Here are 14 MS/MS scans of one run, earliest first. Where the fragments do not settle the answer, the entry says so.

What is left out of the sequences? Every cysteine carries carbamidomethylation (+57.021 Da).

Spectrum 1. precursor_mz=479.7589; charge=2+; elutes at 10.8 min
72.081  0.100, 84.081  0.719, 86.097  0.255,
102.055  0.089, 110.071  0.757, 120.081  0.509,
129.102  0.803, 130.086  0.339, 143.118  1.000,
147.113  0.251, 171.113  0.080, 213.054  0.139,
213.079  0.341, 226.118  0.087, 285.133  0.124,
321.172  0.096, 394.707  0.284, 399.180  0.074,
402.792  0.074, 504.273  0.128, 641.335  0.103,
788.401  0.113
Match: GIFHNKDK, probability 80% or something else, probability 20%
Fragment ions: 147.113 y1; 504.273 y4; 641.335 y5; 321.172 y5++; 788.401 y6; 394.707 y6++; 171.113 b2; 129.102 y1-H2O; 130.086 y1-NH3; 143.118 a2; 285.133 FH internal; 399.180 FHN internal; 84.081 Imm-K-NH3; 86.097 Imm-L/I; 110.071 Imm-H; 120.081 Imm-F

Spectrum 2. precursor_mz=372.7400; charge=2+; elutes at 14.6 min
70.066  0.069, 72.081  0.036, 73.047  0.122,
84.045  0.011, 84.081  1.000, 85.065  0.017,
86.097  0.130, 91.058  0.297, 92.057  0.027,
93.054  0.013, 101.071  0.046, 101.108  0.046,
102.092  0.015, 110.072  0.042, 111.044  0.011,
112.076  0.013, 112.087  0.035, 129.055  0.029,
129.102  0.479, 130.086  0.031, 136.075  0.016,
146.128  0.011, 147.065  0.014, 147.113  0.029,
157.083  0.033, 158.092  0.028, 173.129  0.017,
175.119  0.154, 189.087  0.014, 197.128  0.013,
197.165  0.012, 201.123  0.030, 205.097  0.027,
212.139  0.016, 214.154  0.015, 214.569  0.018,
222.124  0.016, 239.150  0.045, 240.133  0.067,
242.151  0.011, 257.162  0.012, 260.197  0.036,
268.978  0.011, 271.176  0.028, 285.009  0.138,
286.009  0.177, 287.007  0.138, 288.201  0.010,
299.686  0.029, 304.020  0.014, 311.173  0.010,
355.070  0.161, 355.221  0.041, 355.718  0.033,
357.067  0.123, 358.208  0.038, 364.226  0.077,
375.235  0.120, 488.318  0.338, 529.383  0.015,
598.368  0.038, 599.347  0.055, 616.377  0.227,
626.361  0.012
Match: KAGISIR, probability 85% or something else, probability 15%
Error: +0.1 ppm | Backbone bonds with an ion: 5 of 6 | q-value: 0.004
Fragment ions: 175.119 y1; 288.201 y2; 375.235 y3; 488.318 y4; 616.377 y6; 257.162 b3; 158.092 y1-NH3; 271.176 y2-NH3; 358.208 y3-NH3; 598.368 y6-H2O; 599.347 y6-NH3; 299.686 y6-H2O++; 239.150 b3-H2O; 240.133 b3-NH3; 101.108 a1; 364.226 precursor-NH3++; 242.151 AGI internal; 84.081 Imm-K-NH3; 86.097 Imm-L/I; 112.087 Imm-R-NH3

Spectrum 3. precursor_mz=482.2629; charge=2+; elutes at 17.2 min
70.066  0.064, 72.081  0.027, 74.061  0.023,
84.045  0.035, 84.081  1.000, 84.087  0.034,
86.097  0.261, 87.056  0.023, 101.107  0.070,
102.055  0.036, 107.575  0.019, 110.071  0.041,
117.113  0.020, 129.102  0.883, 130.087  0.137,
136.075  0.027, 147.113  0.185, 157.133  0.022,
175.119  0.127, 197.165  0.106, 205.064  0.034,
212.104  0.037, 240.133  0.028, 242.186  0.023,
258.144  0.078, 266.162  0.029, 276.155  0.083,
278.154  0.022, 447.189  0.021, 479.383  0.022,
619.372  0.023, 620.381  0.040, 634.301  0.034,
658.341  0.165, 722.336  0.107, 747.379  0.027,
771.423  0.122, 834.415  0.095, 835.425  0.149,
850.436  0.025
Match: KIGM(ox)LEEK, probability 80% or something else, probability 20%
Fragment ions: 147.113 y1; 276.155 y2; 722.336 y6; 835.425 y7; 242.186 b2; 129.102 y1-H2O; 130.087 y1-NH3; 258.144 y2-H2O; 658.341 y6-CH4SO; 771.423 y7-CH4SO; 101.107 a1; 447.189 GM(ox)LE internal; 84.045 Imm-E-H2O; 84.081 Imm-K-NH3; 86.097 Imm-L/I; 102.055 Imm-E

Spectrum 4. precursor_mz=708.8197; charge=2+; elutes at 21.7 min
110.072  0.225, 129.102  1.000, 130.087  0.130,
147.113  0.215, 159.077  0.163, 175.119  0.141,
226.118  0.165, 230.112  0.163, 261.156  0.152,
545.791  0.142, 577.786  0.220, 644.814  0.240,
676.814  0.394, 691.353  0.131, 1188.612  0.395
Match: no peptide assigned

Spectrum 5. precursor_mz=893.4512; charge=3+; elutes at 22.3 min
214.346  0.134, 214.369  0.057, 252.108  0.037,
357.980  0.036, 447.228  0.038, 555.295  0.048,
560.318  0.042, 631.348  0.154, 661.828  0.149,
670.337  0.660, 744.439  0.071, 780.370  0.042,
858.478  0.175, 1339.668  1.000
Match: none found

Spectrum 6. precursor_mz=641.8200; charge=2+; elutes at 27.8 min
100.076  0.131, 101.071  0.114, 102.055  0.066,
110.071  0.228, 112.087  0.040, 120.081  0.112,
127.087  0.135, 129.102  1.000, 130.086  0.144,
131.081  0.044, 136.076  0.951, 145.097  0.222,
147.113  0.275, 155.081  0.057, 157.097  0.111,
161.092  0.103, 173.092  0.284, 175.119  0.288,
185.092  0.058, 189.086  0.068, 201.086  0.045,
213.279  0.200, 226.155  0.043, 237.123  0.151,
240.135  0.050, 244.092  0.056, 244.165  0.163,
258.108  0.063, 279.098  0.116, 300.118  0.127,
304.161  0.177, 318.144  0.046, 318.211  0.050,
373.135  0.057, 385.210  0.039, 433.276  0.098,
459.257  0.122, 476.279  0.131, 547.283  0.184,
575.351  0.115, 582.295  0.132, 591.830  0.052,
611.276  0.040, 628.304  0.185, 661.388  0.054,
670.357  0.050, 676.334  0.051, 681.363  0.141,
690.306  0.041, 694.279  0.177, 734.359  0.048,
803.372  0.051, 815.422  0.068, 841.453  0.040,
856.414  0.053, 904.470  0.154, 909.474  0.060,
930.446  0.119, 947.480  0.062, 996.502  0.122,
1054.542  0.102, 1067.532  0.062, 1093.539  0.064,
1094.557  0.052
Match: unknown

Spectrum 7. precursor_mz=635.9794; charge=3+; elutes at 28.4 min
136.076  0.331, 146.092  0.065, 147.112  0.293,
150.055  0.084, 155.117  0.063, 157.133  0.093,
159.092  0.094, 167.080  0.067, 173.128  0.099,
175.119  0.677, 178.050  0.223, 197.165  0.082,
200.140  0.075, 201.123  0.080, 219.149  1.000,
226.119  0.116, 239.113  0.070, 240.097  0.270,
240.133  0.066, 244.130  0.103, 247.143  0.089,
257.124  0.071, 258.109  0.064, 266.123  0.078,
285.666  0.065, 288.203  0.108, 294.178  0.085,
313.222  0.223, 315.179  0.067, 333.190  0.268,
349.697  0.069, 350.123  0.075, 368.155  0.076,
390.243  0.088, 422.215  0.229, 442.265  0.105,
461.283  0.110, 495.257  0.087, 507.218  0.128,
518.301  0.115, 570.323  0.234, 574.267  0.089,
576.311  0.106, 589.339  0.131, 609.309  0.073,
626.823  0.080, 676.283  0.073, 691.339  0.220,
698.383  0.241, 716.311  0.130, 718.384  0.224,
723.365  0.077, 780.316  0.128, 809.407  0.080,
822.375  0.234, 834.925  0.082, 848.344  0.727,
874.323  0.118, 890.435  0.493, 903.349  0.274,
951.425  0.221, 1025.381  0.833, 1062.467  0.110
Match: unknown

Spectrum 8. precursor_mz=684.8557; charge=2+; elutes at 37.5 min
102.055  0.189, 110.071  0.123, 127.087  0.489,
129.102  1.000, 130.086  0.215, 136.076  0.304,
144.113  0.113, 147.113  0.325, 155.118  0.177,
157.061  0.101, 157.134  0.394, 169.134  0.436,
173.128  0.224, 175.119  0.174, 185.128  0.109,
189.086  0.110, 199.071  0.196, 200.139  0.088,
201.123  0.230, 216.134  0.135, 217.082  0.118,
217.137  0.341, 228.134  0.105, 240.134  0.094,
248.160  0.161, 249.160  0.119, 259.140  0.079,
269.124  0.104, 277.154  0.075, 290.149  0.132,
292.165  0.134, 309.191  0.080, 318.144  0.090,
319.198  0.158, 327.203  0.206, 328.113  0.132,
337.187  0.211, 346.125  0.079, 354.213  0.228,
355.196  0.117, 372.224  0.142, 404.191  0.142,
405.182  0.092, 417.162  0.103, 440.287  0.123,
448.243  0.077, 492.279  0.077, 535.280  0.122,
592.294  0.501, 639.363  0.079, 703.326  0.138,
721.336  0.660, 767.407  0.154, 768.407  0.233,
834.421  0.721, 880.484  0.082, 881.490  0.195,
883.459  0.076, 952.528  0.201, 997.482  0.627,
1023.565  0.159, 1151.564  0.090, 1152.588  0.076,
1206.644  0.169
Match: TETIFELTWTK, probability 30% or something else, probability 70%
Fragment ions: 147.113 y1; 248.160 y2; 535.280 y4; 592.294 b5; 721.336 b6; 834.421 b7; 129.102 y1-H2O; 130.086 y1-NH3; 703.326 b6-H2O; 102.055 Imm-E

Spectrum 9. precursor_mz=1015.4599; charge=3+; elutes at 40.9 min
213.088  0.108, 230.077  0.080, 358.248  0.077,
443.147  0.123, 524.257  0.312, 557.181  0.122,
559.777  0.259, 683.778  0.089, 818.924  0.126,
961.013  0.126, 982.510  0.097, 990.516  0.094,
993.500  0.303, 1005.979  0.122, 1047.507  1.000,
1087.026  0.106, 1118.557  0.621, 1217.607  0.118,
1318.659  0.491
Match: DNPDDDNSPSNNVQTITVAPTDNSSGNKK, probability 60% or something else, probability 40%
Fragment ions: 1047.507 y10; 524.257 y10++; 1118.557 y11; 559.777 y11++; 1217.607 y12; 1318.659 y13; 230.077 b2; 557.181 b5; 213.088 PD internal

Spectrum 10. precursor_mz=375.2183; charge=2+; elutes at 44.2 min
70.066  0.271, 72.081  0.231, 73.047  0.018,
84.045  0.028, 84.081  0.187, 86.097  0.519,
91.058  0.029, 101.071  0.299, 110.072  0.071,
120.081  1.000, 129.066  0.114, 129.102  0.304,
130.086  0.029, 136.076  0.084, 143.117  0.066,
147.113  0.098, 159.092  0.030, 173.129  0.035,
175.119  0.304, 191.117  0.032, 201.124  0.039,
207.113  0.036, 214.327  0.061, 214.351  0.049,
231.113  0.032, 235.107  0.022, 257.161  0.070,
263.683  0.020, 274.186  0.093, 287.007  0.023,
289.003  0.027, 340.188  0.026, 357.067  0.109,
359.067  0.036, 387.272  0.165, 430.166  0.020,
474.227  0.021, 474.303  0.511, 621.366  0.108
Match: AGFLSVR, probability 25% or AGFISVR, probability 25% or something else, probability 50%
I/L variants: identical fragment masses.
Fragment ions (top candidate): 175.119 y1; 274.186 y2; 474.303 y4; 621.366 y5; 129.066 b2; 257.161 y2-NH3; 101.071 a2; 173.129 LS-CO internal; 201.124 LS internal; 72.081 Imm-V; 86.097 Imm-L/I; 120.081 Imm-F

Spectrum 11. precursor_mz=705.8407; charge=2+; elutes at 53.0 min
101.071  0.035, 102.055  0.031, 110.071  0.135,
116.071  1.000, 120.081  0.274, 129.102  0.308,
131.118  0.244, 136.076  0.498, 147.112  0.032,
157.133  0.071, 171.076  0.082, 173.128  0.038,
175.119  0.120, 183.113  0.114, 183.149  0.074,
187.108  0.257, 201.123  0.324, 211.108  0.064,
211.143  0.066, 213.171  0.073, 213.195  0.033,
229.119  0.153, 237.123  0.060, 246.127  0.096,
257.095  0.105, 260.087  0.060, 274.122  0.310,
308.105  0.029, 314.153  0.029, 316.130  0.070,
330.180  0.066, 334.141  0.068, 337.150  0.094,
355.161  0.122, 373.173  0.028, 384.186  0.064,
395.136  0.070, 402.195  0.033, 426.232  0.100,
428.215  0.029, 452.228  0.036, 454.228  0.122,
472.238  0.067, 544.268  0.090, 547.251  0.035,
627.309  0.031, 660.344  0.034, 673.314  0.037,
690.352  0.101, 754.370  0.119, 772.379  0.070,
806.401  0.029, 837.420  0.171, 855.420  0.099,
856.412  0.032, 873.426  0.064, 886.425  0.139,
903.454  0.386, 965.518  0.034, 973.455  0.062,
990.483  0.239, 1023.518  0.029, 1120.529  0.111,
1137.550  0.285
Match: EVSGVSNVTYSTAP, probability 98%
Error: -0.4 ppm | Backbone bonds with an ion: 8 of 13 | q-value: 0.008
Fragment ions: 116.071 y1; 187.108 y2; 229.119 b2; 373.173 b4; 472.238 b5; 673.314 b7; 772.379 b8; 873.426 b9; 211.108 b2-H2O; 355.161 b4-H2O; 454.228 b5-H2O; 754.370 b8-H2O; 855.420 b9-H2O; 856.412 b9-NH3; 102.055 a1; 201.123 a2; 402.195 SNVT internal; 136.076 Imm-Y

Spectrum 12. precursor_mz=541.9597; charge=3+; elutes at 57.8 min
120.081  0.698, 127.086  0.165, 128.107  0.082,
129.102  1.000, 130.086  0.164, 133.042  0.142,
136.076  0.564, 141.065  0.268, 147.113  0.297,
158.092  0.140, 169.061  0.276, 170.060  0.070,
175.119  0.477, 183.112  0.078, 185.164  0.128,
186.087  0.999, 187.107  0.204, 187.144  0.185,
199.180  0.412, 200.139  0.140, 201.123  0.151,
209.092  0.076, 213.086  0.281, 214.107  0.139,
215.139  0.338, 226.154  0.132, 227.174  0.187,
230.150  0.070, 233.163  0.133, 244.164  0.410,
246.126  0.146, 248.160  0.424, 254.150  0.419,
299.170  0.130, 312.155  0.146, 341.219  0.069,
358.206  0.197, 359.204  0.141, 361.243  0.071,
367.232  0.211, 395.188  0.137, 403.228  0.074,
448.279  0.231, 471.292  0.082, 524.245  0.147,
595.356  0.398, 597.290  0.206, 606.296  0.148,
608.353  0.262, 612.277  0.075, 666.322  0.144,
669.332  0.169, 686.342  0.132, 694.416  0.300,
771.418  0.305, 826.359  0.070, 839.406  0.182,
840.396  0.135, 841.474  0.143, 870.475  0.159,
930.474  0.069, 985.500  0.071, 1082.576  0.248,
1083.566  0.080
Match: VKTQGDGPFVFSITK, probability 90%
Error: -5.9 ppm | Backbone bonds with an ion: 8 of 14 | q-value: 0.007
Fragment ions: 147.113 y1; 248.160 y2; 361.243 y3; 448.279 y4; 595.356 y5; 694.416 y6; 841.474 y7; 686.342 b7; 930.474 b9; 129.102 y1-H2O; 130.086 y1-NH3; 230.150 y2-H2O; 669.332 b7-NH3; 120.081 Imm-F
Apparently also in the isolation window: ANLLEPDVYHLNPK (3+, m/z 541.62): 186.087 b2; 244.164 y2; 299.170 b3; 358.206 y3; 471.292 y4; 608.353 y5; 771.418 y6

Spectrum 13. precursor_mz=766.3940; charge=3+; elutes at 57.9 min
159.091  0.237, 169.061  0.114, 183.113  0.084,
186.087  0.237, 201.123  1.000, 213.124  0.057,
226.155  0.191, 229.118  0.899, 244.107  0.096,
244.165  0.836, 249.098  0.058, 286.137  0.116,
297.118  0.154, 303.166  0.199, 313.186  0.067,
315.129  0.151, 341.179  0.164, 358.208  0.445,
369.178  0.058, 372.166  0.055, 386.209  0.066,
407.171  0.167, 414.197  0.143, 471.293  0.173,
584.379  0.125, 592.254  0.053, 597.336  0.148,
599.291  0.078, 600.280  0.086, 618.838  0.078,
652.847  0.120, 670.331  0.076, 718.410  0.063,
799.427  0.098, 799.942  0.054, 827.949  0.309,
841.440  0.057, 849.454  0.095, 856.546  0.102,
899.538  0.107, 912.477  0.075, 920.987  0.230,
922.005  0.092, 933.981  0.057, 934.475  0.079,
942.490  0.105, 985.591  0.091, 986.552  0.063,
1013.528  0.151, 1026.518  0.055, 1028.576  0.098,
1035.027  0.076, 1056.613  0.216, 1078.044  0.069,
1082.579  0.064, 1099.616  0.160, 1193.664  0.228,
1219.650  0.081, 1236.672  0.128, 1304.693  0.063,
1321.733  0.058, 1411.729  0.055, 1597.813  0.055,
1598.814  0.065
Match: not identified

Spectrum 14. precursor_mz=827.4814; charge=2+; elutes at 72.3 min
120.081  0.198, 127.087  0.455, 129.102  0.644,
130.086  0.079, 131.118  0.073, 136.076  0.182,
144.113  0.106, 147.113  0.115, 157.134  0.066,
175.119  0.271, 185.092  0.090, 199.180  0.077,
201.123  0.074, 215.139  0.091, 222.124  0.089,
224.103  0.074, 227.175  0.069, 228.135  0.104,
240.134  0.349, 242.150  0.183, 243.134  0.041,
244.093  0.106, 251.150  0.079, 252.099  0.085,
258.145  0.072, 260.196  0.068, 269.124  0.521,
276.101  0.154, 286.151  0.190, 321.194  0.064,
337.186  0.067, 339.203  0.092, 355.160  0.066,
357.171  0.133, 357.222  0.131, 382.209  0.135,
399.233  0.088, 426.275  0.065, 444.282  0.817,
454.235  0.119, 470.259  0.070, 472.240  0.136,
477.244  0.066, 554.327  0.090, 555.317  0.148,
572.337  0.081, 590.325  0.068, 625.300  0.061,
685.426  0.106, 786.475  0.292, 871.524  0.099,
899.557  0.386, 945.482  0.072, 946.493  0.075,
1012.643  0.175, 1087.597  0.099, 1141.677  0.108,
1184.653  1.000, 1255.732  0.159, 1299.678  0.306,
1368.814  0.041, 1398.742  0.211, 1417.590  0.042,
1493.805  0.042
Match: unknown

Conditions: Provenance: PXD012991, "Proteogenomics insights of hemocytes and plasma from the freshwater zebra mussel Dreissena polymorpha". Taxonomy: Dreissena polymorpha. The sample was digested using trypsin. These spectra were measured on Q Exactive.